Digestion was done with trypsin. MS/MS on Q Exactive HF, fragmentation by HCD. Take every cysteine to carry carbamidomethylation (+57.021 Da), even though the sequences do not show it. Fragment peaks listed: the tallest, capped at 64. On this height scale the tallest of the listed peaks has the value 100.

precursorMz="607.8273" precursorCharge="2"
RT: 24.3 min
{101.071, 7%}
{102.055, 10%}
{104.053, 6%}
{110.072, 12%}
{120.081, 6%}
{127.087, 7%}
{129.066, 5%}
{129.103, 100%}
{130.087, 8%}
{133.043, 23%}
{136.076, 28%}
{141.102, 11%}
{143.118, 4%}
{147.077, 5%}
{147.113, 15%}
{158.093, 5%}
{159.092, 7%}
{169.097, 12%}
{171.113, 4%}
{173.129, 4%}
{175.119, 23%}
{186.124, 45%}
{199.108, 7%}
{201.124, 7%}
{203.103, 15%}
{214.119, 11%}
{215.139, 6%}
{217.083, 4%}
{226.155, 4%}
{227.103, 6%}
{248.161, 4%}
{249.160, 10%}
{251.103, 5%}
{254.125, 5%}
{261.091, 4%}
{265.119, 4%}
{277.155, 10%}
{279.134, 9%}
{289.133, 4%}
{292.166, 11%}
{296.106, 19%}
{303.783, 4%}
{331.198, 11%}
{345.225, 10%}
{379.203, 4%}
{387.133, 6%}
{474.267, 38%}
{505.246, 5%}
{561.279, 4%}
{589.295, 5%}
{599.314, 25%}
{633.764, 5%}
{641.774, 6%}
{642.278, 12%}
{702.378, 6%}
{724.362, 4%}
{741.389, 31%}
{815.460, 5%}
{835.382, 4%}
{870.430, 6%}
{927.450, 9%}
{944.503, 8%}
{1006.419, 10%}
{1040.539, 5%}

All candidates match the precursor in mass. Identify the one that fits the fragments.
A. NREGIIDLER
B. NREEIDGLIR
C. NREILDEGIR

Pick C, NREILDEGIR. Series b and y, matched ions: 4 for A, 5 for B and 11 for C.

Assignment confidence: almost certain
Peak annotations: 175.119 y1, 345.225 y3, 474.267 y4, 589.295 y5, 702.378 y6, 815.460 y7, 944.503 y8, 741.389 b6, 870.430 b7, 927.450 b8, 1040.539 b9, 158.093 y1-NH3, 254.125 b2-NH3, 724.362 b6-NH3, 599.314 precursor-NH3^2+, 102.055 immonium E